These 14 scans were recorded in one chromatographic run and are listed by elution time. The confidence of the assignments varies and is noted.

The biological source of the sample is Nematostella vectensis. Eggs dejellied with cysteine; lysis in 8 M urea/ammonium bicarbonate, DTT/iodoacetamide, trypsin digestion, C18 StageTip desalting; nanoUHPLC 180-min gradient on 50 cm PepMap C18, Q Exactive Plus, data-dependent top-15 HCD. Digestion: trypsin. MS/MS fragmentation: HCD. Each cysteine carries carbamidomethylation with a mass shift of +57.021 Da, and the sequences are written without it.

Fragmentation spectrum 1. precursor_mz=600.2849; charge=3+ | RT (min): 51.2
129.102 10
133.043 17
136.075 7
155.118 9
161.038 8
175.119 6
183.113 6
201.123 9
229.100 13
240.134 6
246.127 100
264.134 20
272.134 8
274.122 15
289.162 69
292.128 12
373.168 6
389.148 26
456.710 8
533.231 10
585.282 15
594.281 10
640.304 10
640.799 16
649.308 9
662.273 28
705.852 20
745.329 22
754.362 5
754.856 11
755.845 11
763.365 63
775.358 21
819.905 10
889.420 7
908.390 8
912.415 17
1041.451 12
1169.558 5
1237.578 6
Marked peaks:
- 129.10: y1-H2O
- 133.04: immonium C(cam)
- 136.08: immonium Y
- 456.71: y7(2+)
- 594.28: b9(2+)
- 745.33: b12(2+)
- 775.36: y6
- 912.42: y7
Likeliest peptide: [Carbamyl]-QICEILSHYSQSYK
Est. probability: 0.35

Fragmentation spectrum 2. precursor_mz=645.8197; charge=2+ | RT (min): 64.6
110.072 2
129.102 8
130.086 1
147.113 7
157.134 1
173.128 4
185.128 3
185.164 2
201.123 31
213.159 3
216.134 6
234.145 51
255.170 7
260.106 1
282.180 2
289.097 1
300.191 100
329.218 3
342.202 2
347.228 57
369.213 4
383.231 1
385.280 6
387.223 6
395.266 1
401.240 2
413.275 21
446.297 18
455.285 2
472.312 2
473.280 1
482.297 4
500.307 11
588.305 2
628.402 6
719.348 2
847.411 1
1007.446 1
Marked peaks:
- 157.13: a2
- 185.13: b2
- 473.28: y4
- 588.31: y5
- 719.35: y6
- 847.41: y7
- 1007.45: y8
Likeliest peptide: IAVCQMN[Deamidated]GQLR
Est. probability: 0.85
Species: Nematostella vectensis

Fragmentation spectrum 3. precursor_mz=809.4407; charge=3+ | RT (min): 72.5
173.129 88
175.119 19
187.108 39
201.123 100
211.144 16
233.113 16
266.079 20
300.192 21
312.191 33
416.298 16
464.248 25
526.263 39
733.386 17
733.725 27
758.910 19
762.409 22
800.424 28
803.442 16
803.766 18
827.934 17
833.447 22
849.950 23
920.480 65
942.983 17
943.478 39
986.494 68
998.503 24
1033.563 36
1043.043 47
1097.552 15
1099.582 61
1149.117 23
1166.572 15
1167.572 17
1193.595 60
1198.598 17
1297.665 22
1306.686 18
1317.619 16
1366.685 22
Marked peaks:
- 175.12: y1
- 211.14: b2-NH3
- 526.26: y4
- 733.39: y20(3+)
- 733.73: y20(3+) M+1
- 803.44: precursor-NH3(3+)
- 849.95: y15(2+)
- 920.48: y8-H2O
- 942.98: y17(2+)
- 943.48: y17(2+) M+1
- 986.49: y18(2+)
- 1043.04: y19(2+)
- 1099.58: y20(2+)
- 1149.12: y21(2+)
Likeliest peptide: KVLISGEHLERPAGLAIDYSTR with an M+1 precursor
Est. probability: 0.90

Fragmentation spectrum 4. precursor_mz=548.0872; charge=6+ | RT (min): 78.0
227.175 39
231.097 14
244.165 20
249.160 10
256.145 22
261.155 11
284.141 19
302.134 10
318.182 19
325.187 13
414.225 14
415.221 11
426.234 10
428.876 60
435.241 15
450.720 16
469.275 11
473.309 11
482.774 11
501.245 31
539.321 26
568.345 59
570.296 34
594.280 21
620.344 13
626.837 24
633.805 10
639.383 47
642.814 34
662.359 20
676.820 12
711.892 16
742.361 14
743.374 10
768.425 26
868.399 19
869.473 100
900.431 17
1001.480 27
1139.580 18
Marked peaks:
- 428.88: y12(3+)
- 450.72: y9(2+)
- 501.25: y10(2+)
- 594.28: y11(2+)
- 633.81: y12-H2O(2+)
- 642.81: y12(2+)
- 742.36: y7
- 900.43: y9
- 1001.48: y10
Likeliest peptide: DATGNCHADKACIIGLDGGAPWTSAGHACAVK with an M+2 precursor
Est. probability: 0.50
Runners-up: DATGN[Deamidated]CHADKACIIGLDGGAPWTSAGHACAVK with an M+1 precursor (0.05)
A deamidated peptide is hard to tell from a heavier isotope of the unmodified one.

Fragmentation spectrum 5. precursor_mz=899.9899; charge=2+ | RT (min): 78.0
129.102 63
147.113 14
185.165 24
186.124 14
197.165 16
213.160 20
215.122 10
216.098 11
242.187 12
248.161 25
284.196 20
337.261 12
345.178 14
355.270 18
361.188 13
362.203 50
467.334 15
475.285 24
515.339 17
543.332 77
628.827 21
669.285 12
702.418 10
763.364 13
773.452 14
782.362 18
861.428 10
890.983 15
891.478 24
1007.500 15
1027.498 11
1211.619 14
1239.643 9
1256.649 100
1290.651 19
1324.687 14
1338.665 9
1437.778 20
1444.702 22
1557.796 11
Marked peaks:
- 129.10: y1-H2O
- 147.11: y1
- 216.10: int NT
- 242.19: b2
- 248.16: y2
- 284.20: int LLG
- 337.26: b3-H2O
- 345.18: y3-NH3
- 355.27: b3
- 362.20: y3
- 475.29: y4
- 515.34: a5
- 543.33: b5
- 628.83: y11(2+)
- 669.29: int PEQEAN
- 702.42: y6
- 773.45: y7
- 890.98: precursor-H2O(2+)
- 891.48: precursor-NH3(2+)
- 1211.62: b11
- 1256.65: y11
- 1324.69: b12
- 1437.78: b13
- 1444.70: y13
- 1557.80: y14
Likeliest peptide: KLLGMPEQEANIINTK
Est. probability: 0.99
Species: Nematostella vectensis

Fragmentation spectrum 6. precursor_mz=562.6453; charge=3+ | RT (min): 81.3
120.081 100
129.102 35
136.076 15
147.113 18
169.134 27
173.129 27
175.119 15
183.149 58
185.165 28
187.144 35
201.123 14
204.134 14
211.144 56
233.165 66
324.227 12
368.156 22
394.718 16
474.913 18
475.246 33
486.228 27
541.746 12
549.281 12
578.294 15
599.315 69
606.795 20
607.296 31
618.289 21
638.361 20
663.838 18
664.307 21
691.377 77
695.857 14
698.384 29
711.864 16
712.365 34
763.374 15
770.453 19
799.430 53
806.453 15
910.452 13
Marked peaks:
- 129.10: y1-H2O
- 147.11: y1
- 324.23: int PLL
- 368.16: b3
- 394.72: b7(2+)
- 486.23: y5
- 578.29: b5
- 599.32: y6
- 691.38: b6
- 698.38: y7
- 799.43: y8
Likeliest peptide: TEHPLLPVTVIN[Ammonia-loss]GGQK
Est. probability: 0.50
Runners-up: TEHPLLPVTVINGGQ[Ammonia-loss]K (0.20)
Same sequence; the site is what is uncertain.

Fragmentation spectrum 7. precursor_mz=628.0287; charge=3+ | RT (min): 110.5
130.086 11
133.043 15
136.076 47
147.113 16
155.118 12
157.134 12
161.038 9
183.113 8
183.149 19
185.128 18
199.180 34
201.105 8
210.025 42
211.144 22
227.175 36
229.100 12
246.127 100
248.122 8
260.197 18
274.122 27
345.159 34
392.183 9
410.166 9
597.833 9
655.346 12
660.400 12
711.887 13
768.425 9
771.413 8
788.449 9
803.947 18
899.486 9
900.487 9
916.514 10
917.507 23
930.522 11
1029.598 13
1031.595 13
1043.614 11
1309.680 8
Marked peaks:
- 130.09: y1-NH3
- 147.11: y1
- 199.18: a2
- 227.18: b2
- 260.20: y2
- 660.40: y6
- 771.41: y7-NH3
- 788.45: y7
- 899.49: y8-NH3
- 900.49: y8-NH3 M+1
- 916.51: y8
- 1029.60: y9
Likeliest peptide: LLVPDNTVIQQATVELK with an M+1 precursor
Est. probability: 0.90
Species: Nematostella vectensis

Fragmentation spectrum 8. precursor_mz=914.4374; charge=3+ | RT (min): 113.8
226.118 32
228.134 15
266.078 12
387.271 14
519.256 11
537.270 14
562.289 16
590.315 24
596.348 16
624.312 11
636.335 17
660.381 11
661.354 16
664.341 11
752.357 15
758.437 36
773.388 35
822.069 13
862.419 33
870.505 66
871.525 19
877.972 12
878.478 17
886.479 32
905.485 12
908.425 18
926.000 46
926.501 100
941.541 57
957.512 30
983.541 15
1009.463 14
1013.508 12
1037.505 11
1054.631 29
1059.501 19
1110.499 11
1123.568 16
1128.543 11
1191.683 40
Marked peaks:
- 562.29: y11(2+)
- 590.32: y6
- 624.31: b5
- 661.35: y7
- 822.07: y23(3+)
- 908.43: precursor-NH3(3+)
- 1009.46: y19(2+)
- 1123.57: y11
Likeliest peptide: EFPIHVSFDIDAMDPDHLAPSTGTK with an M+1 precursor
Est. probability: 0.60

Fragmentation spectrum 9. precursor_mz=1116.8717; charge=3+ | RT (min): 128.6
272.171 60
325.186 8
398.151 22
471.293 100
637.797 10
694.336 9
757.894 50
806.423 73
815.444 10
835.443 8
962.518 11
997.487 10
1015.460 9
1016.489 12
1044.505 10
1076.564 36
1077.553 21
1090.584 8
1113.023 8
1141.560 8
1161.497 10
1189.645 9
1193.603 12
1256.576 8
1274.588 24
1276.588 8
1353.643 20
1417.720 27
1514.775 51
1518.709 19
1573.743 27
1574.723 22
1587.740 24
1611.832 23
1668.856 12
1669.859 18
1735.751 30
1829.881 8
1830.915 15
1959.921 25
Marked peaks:
- 325.19: int IPN
- 398.15: b3
- 471.29: y4
- 637.80: b12(2+)
- 694.34: b13(2+)
- 757.89: y13(2+)
- 806.42: y14(2+)
- 815.44: y7
- 962.52: y8
- 1076.56: y9
- 1161.50: b11
- 1189.65: y10
- 1256.58: b12-H2O
- 1274.59: b12
- 1417.72: y12
- 1514.78: y13
- 1518.71: b14
- 1611.83: y14
- 1668.86: y15
- 1669.86: y15 M+1
- 1735.75: b16
- 1959.92: y17
Likeliest peptide: EHMPPAGPDTQILMCGPPPMINFACIPNLK with an M+2 precursor
Est. probability: 0.90
Species: Nematostella vectensis

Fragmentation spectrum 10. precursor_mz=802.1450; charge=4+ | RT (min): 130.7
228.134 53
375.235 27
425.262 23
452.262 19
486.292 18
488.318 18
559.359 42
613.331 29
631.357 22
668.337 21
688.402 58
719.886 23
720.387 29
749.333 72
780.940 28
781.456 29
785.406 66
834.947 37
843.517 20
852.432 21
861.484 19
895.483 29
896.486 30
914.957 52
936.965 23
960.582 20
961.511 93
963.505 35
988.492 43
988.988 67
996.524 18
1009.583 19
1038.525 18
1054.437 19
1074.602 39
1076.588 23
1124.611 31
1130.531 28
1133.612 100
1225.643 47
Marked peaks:
- 425.26: y3
- 613.33: y10(2+)
- 719.89: y12(2+)
- 720.39: y12(2+) M+1
- 781.46: y6
- 785.41: y13(2+)
- 834.95: y14(2+)
- 852.43: b7
- 896.49: y7
- 914.96: y15(2+)
- 988.49: y16(2+)
- 988.99: y16(2+) M+1
- 1009.58: y8
- 1124.61: y9
- 1130.53: b9
- 1225.64: y10
Likeliest peptide: VLQSYFNYDVFCVMNVTDIDDKIIHR with an M+1 precursor
Est. probability: 0.98

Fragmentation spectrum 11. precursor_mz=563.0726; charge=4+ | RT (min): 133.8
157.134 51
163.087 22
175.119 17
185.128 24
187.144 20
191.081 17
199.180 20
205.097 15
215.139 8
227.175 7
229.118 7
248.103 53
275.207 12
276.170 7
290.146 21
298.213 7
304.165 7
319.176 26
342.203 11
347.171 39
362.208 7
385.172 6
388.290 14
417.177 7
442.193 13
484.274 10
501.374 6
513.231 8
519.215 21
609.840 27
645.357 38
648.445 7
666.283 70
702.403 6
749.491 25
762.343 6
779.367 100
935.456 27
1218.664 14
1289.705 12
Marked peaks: none
Likeliest peptide: not identified

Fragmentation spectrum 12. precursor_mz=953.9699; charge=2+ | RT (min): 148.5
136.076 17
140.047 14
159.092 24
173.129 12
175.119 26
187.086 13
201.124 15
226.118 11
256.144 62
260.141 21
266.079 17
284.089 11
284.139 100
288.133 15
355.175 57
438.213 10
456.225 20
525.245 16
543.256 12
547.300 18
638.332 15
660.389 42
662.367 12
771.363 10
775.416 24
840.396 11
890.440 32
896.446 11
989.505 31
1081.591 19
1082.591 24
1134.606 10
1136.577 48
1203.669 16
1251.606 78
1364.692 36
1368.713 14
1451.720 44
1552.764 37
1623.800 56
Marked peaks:
- 159.09: immonium W
- 173.13: int SI-CO
- 175.12: y1
- 201.12: int SI
- 256.14: a2
- 284.14: b2
- 355.18: b3
- 438.21: b4-H2O
- 456.23: b4
- 525.25: b5-H2O
- 543.26: b5
- 547.30: y5
- 638.33: b6-H2O
- 660.39: y6
- 771.36: b7
- 775.42: y7
- 890.44: y8
- 896.45: y16-H2O(2+)
- 989.51: y9
- 1136.58: y10
- 1251.61: y11
- 1364.69: y12
- 1451.72: y13
- 1552.76: y14
- 1623.80: y15
Likeliest peptide: PWATSIDFVDDLGAIMR
Est. probability: 0.99
Species: Nematostella vectensis

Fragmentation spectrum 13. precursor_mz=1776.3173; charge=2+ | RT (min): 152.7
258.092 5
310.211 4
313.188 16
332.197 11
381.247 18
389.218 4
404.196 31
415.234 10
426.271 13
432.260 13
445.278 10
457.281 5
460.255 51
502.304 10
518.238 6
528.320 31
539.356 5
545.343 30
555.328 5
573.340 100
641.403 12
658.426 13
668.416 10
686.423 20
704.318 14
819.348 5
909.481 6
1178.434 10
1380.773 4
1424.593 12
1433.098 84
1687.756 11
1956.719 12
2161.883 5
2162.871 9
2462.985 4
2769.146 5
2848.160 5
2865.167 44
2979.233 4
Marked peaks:
- 258.09: int PC
- 313.19: b4
- 332.20: int LAF
- 404.20: y3
- 432.26: a5
- 445.28: int LAFL
- 460.26: b5
- 518.24: y4
- 545.34: a6
- 555.33: b6-H2O
- 573.34: b6
- 658.43: a7
- 668.42: b7-H2O
- 686.42: b7
- 704.32: y5
- 819.35: y6
- 1178.43: y9
- 1424.59: y23-NH3(2+)
- 1433.10: y23(2+)
- 1956.72: y15
- 2848.16: y23-NH3
Likeliest peptide: GALAFLIPPITNCLINQEEYDDEDDWNPCK with an M+1 precursor
Est. probability: 0.90
Species: Nematostella vectensis

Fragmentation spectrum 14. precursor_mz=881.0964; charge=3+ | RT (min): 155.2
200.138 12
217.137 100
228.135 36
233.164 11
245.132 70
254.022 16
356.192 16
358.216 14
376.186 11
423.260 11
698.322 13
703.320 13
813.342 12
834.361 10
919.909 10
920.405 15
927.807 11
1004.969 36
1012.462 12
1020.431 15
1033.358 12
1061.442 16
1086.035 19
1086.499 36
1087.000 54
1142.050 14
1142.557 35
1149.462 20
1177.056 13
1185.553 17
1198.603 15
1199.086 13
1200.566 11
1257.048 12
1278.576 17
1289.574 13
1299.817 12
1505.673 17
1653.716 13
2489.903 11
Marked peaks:
- 356.19: b4
- 376.19: int FDI
- 703.32: y5
- 834.36: y6
- 919.91: y14(2+)
- 920.41: y14(2+) M+1
- 1004.97: y16(2+)
- 1020.43: y8
- 1086.50: y17(2+)
- 1087.00: y17(2+) M+1
- 1149.46: y9
- 1505.67: y12
Likeliest peptide: GALNLYGLWFDIKEGEMYMFSR with an M+1 precursor
Est. probability: 0.90
Species: Nematostella vectensis